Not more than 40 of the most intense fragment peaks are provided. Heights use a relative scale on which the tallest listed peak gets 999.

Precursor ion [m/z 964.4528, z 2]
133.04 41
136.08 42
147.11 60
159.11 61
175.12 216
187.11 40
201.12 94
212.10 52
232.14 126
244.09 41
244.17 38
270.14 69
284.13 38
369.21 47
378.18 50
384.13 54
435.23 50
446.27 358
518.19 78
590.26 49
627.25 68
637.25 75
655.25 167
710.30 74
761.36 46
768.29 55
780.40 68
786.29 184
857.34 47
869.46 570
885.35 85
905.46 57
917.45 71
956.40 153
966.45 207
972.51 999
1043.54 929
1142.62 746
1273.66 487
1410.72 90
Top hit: PSSMDHMVAPVTGGDTGIR (confidence 90%)
Formula: C79H130N24O28S2; Precursor mass error: -0.9 ppm; Backbone bonds with an ion: 7 of 18; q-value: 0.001
Marked peaks:
- 175.12: y1
- 446.27: y4
- 972.51: y10
- 1043.54: y11
- 1142.62: y12
- 1273.66: y13
- 1410.72: y14
- 518.19: b5
- 655.25: b6
- 786.29: b7
- 885.35: b8
- 956.40: b9
- 637.25: b6-H2O
- 768.29: b7-H2O
- 627.25: a6
- 201.12: int VT
- 369.21: int APVT
- 384.13: int MDH

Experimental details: The biological source of the sample is Ovis aries. The digestion used trypsin. Data were collected on Q Exactive.